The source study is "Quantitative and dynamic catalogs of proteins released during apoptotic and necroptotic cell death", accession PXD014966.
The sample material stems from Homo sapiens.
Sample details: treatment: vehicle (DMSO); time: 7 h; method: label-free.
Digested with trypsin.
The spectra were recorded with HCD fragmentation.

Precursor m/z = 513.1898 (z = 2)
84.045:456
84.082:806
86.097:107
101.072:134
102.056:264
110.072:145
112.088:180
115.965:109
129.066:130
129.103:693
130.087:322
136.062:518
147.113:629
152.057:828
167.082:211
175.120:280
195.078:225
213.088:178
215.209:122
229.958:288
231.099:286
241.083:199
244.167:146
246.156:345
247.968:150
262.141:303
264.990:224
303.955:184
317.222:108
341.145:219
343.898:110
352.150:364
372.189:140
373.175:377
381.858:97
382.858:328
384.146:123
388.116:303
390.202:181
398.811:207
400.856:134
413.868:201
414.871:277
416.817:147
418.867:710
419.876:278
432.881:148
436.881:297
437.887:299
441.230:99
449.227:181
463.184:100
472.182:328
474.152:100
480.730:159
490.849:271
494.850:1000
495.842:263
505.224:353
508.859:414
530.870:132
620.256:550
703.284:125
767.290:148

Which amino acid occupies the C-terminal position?
K, lysine.

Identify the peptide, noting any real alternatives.
EEM[Oxidation]DDQDK
How sure: near certain

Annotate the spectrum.
y1 at 147.113; y2 at 262.141; y3 at 390.202; y4 at 505.224; y5 at 620.256; y6 at 767.290; y6^2 at 384.146; y1-H2O at 129.103; y1-NH3 at 130.087; y3-H2O at 372.189; y3-NH3 at 373.175; y6-CH4SO^2 at 352.150; b2-H2O at 241.083; b3-H2O at 388.116; a1 at 102.056; a2 at 231.099; E-H2O immonium at 84.045; K-NH3 immonium at 84.082; Q immonium at 101.072

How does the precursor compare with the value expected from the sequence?
Compared with the calculated m/z (513.1900), the error amounts to -0.5 ppm.

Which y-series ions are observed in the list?
y1, y2, y3, y4, y5 and y6.

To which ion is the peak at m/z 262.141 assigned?
The ion y2 gives the peak at m/z 262.141; it corresponds to the last 2 residues (DK), charge 1+.

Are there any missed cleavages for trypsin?
Count: 0.